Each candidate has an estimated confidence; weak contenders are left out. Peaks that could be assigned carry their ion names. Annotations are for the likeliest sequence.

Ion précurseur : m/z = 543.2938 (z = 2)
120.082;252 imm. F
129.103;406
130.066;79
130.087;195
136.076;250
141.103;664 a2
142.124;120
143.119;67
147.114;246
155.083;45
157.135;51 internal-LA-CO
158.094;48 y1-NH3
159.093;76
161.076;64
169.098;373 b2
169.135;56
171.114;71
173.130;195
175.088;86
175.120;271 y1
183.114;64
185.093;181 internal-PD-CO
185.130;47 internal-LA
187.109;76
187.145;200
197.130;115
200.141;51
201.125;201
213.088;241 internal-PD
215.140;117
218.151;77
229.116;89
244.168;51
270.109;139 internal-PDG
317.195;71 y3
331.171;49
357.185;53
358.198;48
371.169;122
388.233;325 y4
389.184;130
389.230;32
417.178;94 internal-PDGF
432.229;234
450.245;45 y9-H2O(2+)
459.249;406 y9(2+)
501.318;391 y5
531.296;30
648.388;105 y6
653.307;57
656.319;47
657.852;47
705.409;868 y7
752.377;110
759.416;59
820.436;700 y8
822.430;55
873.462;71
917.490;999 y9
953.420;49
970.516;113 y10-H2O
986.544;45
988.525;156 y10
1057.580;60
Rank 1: PAPDGFLAAAR
Reliability: secure, 99%
Mods: none
Formula: C49H76N14O14
Theoretical neutral mass: 1084.5665 Da
Matched intensity: 60%
Backbone bonds with an ion: 9 of 10
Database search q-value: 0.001

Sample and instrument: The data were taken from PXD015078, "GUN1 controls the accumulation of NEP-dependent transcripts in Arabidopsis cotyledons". The sample derives from Arabidopsis thaliana. Experimental condition: strain: Col-0; genotype: wild type; material: seedlings (cotyledons); treatment: lincomycin; time: 6 days after sowing; extract: soluble protein fraction. Proteolytic enzyme: trypsin. Analysis was carried out on Q Exactive.